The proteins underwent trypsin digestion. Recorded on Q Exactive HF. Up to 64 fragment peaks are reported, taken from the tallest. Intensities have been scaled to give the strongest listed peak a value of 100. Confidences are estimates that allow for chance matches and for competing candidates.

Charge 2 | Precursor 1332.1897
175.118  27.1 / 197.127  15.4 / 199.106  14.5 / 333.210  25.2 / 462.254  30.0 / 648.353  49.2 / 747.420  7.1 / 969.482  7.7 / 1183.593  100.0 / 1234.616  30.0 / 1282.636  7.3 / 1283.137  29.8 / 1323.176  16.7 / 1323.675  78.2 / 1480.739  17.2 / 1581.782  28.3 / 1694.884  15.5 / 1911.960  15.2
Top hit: VPTPTGSLTDLTFQ[+0.9840]AEKEVSVESVK (fair)
Fragment matches:
- y3, 333.210
- y4, 462.254
- y6, 648.353
- y7, 747.420
- y13, 1480.739
- y14, 1581.782
- y15, 1694.884
- y22++, 1183.593
- y24++, 1282.636
- b2, 197.127
- b10, 969.482
- p-H2O++, 1323.176
- p-NH3++, 1323.675
- int(PT), 199.106